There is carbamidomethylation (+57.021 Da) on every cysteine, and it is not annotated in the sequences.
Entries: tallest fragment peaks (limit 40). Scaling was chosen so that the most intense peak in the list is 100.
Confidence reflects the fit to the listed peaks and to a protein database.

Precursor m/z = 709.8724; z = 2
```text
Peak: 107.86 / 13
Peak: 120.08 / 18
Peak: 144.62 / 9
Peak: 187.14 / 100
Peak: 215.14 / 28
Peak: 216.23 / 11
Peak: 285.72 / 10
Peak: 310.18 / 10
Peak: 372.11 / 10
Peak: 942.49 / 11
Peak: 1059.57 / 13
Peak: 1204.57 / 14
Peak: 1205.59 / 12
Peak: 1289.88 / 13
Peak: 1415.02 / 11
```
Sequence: TLFDGLWLYYK (prob. 90%)
Mods: none | Error: +1.4 ppm | Bond coverage: 3 of 10 | Protein match: cellulase (SAMN05444388_101923, A0A1M5HMJ3) | Protein positions: 92-102 | Protein's organism: Flavobacterium johnsoniae
Interpreted peaks:
120.08: immonium F
187.14: a2
215.14: b2
310.18: y2
942.49: y7

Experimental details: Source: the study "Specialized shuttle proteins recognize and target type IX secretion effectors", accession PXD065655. Origin (species): Flavobacterium johnsoniae. Conditions of this sample: strain: CJ1827 (streptomycin-resistant derivative of ATCC 17061); material: cell lysate; medium: Casitone Yeast Extract (CYE); extract: anti-GFP co-immunoprecipitation after DSSO cross-linking. Peptides were generated by digestion with trypsin. Spectrometer: Q Exactive Plus. Where isotope peaks gave a fragment's charge, it was converted to its singly charged m/z.